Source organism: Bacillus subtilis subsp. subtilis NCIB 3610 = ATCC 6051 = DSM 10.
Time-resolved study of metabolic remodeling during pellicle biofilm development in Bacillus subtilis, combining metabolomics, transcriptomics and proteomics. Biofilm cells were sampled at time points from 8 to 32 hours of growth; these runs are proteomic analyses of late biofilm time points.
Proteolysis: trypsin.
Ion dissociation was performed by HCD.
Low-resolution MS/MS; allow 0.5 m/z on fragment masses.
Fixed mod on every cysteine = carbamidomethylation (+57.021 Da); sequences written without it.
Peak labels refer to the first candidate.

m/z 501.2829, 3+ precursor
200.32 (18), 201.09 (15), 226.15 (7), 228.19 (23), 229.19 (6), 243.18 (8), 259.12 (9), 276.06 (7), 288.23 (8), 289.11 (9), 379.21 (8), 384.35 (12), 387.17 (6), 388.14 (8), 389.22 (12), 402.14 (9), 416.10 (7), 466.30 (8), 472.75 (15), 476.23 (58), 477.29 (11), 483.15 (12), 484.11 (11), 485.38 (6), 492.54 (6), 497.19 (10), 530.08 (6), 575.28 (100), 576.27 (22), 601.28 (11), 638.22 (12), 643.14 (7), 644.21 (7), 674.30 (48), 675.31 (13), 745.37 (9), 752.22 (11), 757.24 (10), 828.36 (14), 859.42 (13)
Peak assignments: 276.06 y2 | 389.22 y3 | 476.23 y4 | 575.28 y5 | 288.23 y5++ | 674.30 y6 | 745.37 y7 | 859.42 y8 | 638.22 y12++ | 228.19 b2 | 402.14 b4 | 643.14 b6 | 757.24 b7 | 379.21 b7++ | 828.36 b8 | 259.12 y2-NH3 | 485.38 y9-H2O++ | 497.19 b5-H2O | 477.29 y4 isotope | 576.27 y5 isotope | 675.31 y6 isotope
Proposed sequence: NISSLQNAVVSITR
P(correct): 0.99
Modifications: none; Calculated monoisotopic mass: 1500.8260 Da; Share of listed intensity explained: 69%; Bond coverage: 9 of 13; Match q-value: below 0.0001; Protein: N-acetylcysteine deacetylase (scmP, P54955); Taxon: Bacillus subtilis; Measured neutral mass: 1500.827 Da